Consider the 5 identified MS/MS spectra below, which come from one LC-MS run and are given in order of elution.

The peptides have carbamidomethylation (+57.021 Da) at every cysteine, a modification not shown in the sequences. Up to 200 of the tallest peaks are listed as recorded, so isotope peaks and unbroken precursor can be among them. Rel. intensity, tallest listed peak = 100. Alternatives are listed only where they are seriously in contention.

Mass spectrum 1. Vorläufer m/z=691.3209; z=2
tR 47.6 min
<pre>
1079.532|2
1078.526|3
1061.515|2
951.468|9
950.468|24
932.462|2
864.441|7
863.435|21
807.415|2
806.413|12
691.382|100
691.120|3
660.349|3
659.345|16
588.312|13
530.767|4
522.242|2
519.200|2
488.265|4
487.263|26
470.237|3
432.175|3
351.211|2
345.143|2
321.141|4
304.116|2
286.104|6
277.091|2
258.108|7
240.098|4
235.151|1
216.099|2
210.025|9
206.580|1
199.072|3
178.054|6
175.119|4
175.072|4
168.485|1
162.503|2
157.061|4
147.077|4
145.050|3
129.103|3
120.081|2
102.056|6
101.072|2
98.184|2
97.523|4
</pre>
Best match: SSEQSGFATPQSR
Chance of being right: 0.99
Monoisotopic mass: 1380.6270 Da
Precursor error: +0.2 ppm
Neutral mass: 1380.627 Da
Fragment ions: imm. Q = 101.07; imm. E = 102.06; imm. F = 120.08; a2 = 147.08; b2-18 = 157.06; b2 = 175.07; y1 = 175.12; int. QS = 216.10; int. EQ-18 = 240.10; int. EQ = 258.11; b3-18 = 286.10; b3 = 304.12; int. SEQ = 345.14; b4 = 432.18; y4-17 = 470.24; y4 = 487.26; y4+i = 488.27; b5 = 519.20; y10-18(2+) = 530.77; y5 = 588.31; y6 = 659.35; y6+i = 660.35; y7 = 806.41; y7+i = 807.42; y8 = 863.44; y8+i = 864.44; y9-18 = 932.46; y9 = 950.47; y9+i = 951.47; y10-17 = 1061.52; y10 = 1078.53; y10+i = 1079.53

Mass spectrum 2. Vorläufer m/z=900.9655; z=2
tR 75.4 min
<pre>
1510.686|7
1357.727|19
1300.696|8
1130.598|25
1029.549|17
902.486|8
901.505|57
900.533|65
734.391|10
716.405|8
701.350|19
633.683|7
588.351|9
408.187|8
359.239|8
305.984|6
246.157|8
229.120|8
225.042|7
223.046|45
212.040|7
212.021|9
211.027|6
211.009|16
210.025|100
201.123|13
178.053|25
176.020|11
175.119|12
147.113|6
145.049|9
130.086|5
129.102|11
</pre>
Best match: DISQGGLTQGQQTQIAR
Chance of being right: 0.99
Monoisotopic mass: 1799.9126 Da
Precursor error: +2.1 ppm
Neutral mass: 1799.916 Da
Fragment ions: y1 = 175.12; a2 = 201.12; b2 = 229.12; y2 = 246.16; y3 = 359.24; y5 = 588.35; y6 = 716.41; y14-18(2+) = 734.39; y9 = 1029.55; y10 = 1130.60; y12 = 1300.70; y13 = 1357.73

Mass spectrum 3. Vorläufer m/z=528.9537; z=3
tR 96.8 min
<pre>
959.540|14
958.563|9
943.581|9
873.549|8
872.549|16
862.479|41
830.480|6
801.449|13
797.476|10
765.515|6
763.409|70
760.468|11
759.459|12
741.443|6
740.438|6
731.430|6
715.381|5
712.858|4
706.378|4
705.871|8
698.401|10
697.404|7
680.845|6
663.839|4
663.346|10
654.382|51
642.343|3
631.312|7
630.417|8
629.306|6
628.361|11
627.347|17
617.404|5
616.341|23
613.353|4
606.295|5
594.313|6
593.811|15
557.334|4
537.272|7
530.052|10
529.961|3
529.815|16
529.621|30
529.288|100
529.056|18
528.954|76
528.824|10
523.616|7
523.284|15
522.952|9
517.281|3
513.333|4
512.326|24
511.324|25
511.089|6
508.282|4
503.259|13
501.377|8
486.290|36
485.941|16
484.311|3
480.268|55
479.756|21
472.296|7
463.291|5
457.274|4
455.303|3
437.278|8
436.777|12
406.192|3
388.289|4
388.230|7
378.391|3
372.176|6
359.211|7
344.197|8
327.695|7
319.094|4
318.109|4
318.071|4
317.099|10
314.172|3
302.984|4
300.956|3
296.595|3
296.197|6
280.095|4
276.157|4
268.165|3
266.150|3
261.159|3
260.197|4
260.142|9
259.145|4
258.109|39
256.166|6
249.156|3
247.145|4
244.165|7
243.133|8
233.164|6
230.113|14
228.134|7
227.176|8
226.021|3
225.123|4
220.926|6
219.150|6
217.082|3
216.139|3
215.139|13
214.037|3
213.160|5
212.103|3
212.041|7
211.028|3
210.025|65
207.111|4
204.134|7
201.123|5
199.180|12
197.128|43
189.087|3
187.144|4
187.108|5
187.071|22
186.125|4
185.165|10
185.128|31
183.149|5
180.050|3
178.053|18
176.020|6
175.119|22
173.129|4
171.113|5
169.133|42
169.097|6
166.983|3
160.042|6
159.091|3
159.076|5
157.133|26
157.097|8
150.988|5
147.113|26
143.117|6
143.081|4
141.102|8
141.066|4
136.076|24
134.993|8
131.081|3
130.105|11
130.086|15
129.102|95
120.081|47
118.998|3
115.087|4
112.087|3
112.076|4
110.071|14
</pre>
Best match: EIRLDIAQERGER
Chance of being right: 0.90
Monoisotopic mass: 1583.8380 Da
Precursor error: +0.8 ppm
Neutral mass: 1583.839 Da
Fragment ions: imm. R-17 = 112.09; y1 = 175.12; a2 = 215.14; b2-18 = 225.12; b2 = 243.13; y4(2+) = 259.15; b5(2+) = 314.17; y8(2+) = 479.76; y12(3+) = 485.94; y4 = 517.28; precursor-18(3+) = 522.95; precursor-17(3+) = 523.28; precursor-17(3+)+i = 523.62; precursor(3+) = 528.95; precursor(3+)+i = 529.29; precursor(3+)+2i = 529.62; precursor(3+)+3i = 529.96; y9(2+) = 537.27; y10(2+) = 593.81; y10(2+)+i = 594.31; b5 = 627.35; y5-17 = 629.31; y11-17(2+) = 663.35; b12(2+) = 705.87; b12(2+)+i = 706.38; b6 = 740.44
Likely interfering peptide: VPVFLDGGVR [z=2] - b2 = 197.13; b3 = 296.20; y4 = 388.23; y5 = 503.26; y6 = 616.34; y7 = 763.41; y8 = 862.48

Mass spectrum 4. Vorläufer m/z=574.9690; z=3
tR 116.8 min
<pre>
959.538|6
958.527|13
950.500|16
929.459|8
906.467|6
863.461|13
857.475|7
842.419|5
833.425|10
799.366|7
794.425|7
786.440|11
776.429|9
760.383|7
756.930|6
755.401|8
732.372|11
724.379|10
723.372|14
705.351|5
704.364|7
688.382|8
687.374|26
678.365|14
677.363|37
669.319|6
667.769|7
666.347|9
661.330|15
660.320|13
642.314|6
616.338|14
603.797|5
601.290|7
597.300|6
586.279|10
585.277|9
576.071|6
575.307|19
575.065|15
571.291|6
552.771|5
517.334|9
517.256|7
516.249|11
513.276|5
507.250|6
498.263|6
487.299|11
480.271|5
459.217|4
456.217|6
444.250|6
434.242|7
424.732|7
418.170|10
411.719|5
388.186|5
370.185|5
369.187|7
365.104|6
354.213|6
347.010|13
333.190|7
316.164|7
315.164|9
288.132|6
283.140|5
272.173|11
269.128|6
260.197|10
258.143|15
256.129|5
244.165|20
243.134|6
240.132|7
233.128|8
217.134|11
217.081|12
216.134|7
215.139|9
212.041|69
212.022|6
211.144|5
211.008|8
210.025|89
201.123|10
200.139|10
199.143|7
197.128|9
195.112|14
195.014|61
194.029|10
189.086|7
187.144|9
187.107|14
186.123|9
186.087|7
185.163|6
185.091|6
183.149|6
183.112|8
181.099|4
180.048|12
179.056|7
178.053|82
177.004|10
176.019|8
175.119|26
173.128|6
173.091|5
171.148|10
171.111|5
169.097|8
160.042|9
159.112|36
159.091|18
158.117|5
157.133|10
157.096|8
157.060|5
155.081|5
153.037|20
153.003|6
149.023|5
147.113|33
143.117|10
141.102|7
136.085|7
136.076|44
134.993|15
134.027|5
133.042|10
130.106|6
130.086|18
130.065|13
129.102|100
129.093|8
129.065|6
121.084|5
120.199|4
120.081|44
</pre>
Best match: SKVESELSSVCSGILK
Chance of being right: 0.90
Monoisotopic mass: 1721.8870 Da
Precursor error: -1.0 ppm
Neutral mass: 1721.885 Da
Fragment ions: y1-18 = 129.10; y1-17 = 130.09; y1-18+i = 130.11; imm. C(cam) = 133.04; y1 = 147.11; y3(2+) = 187.14; b2 = 216.13; y2 = 260.20; b4 = 444.25; y5 = 517.33; b6-18 = 642.31; b6 = 660.32; y6 = 677.36; y6+i = 678.37; b7-18 = 755.40; y7 = 776.43; b8-18 = 842.42; y8 = 863.46; b9-18 = 929.46; y9 = 950.50

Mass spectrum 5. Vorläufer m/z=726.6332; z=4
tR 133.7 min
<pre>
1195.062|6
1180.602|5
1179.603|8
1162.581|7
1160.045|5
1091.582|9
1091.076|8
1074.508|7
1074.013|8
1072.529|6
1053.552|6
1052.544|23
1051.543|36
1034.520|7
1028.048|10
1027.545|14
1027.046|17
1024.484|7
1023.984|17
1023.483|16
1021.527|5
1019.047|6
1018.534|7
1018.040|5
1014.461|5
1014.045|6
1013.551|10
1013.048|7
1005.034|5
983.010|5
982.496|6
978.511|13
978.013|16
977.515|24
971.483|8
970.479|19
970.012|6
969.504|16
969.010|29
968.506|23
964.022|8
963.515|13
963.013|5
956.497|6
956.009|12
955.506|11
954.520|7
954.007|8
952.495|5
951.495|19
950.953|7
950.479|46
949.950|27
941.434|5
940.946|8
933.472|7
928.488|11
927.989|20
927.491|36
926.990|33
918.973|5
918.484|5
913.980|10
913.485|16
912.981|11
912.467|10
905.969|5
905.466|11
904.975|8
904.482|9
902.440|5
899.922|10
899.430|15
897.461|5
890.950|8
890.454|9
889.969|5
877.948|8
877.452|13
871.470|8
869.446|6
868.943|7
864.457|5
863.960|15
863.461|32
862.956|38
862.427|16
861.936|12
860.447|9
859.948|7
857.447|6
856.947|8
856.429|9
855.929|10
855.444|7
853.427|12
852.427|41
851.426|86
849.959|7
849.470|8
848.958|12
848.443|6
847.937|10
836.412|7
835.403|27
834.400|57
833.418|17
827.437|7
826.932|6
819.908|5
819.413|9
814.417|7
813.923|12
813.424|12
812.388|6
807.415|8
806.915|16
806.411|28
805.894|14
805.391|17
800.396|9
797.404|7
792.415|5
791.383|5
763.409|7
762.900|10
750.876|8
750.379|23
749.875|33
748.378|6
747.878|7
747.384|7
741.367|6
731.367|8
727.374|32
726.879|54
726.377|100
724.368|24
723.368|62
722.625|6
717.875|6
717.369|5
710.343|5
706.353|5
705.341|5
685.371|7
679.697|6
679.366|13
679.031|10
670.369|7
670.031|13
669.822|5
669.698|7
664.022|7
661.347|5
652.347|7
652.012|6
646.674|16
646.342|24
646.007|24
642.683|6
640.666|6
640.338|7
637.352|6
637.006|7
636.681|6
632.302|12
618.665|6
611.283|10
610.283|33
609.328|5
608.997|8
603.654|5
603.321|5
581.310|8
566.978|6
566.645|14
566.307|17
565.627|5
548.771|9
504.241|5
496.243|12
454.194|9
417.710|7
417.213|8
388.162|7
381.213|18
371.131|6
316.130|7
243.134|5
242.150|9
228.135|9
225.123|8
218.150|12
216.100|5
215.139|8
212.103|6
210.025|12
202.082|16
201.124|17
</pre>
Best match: VTCQRPIDREKDILQTVQLNDYAK
Chance of being right: 0.99
Monoisotopic mass: 2902.4971 Da
Precursor error: +2.3 ppm
Neutral mass: 2902.504 Da
Fragment ions: b2 = 201.12; y2 = 218.15; int. VQ = 228.14; int. LQ = 242.15; y3 = 381.21; y7-18(2+) = 417.21; y4 = 496.24; y5 = 610.28; y5+i = 611.28; b16(3+) = 652.01; b16(3+)+i = 652.35; y6 = 723.37; y6+i = 724.37; b12-17(2+) = 741.37; b12(2+) = 749.88; b12(2+)+i = 750.38; b12(2+)+2i = 750.88; b13(2+) = 806.41; b13(2+)+i = 806.92; b13(2+)+2i = 807.42; y7-18 = 833.42; y7-17 = 834.40; y7-17+i = 835.40; y7-17+2i = 836.41; y7 = 851.43; y7+i = 852.43; y7+2i = 853.43; b7 = 855.44; b14(2+) = 862.96; b14(2+)+i = 863.46; b14(2+)+2i = 863.96; b14(2+)+3i = 864.46; b15-17(2+) = 918.48; b15(2+) = 926.99; b15(2+)+i = 927.49; b15(2+)+2i = 927.99; b15(2+)+3i = 928.49; y8-17 = 933.47; b16-18(2+) = 968.51; b16-18(2+)+i = 969.01; b16-18(2+)+2i = 969.50; b16-18(2+)+3i = 970.01; b8 = 970.48; b8+i = 971.48; b16(2+) = 977.52; b16(2+)+i = 978.01; b16(2+)+2i = 978.51; b17-18(2+) = 1018.04; b17-17(2+) = 1018.53; b17(2+) = 1027.05; b17(2+)+i = 1027.55; b17(2+)+2i = 1028.05; y9-17 = 1034.52; y9 = 1051.54; y9+i = 1052.54; y9+2i = 1053.55; b18(2+) = 1091.08; b18(2+)+i = 1091.58; y10-17 = 1162.58; y10 = 1179.60; y10+i = 1180.60

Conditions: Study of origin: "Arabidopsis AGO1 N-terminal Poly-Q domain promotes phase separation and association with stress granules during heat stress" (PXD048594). Origin (species): Arabidopsis thaliana. Sample details: material: seedlings, GFP immunoprecipitate. Enzyme used for proteolysis: trypsin. Source instrument: Q Exactive Plus.